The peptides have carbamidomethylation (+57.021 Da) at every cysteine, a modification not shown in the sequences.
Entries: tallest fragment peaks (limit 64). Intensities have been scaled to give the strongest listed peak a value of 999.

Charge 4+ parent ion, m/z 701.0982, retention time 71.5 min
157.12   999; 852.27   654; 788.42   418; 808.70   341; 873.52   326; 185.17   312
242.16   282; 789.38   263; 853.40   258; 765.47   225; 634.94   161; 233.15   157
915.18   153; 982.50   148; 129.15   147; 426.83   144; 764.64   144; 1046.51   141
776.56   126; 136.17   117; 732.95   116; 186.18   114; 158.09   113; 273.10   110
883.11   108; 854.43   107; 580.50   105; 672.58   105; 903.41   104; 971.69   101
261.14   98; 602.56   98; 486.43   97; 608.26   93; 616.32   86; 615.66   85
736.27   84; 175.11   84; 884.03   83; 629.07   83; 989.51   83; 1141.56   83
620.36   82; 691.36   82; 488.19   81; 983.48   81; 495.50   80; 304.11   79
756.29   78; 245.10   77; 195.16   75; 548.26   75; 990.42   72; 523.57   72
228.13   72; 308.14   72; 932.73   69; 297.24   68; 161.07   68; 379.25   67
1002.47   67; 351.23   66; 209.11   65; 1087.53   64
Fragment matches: 175.11 = y1 | 608.26 = y6 | 852.27 = y8 | 426.83 = y8^2 | 989.51 = y9 | 495.50 = y9^2 | 1046.51 = y10 | 580.50 = y11^2 | 672.58 = y13^2 | 736.27 = y15^2 | 808.70 = y17^2 | 915.18 = y19^2 | 971.69 = y20^2 | 873.52 = y26^3 | 185.17 = b2 | 242.16 = b3 | 488.19 = b5 | 1087.53 = b10 | 228.13 = y2-H2O | 1141.56 = y11-H2O | 157.12 = a2 or y1-H2O | 853.40 = y8+i
Peptide call: ALGMDEDKLNVSGGAIALGHPFGM[Oxidation]TGAR 99%
Modified residues: oxidation on M24 | Theoretical neutral mass: 2800.3636 Da | Precursor error: +0.0 ppm | Protein match: Beta-ketoadipyl CoA thiolase (MSMEG_5273, A0R2Y1) | Location: 341-368 | Protein's organism: Mycolicibacterium smegmatis | Neutral mass: 2800.364 Da

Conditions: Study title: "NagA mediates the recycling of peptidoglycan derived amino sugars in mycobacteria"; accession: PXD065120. Sample origin: Mycolicibacterium smegmatis. Sample details: material: whole cells; medium: Middlebrook 7H9; time: mid-exponential phase (OD600 0.8); genotype: nagA deletion mutant. For digestion, trypsin was used. Spectrometer: Orbitrap Fusion. Fragment m/z values are accurate only to about 0.5.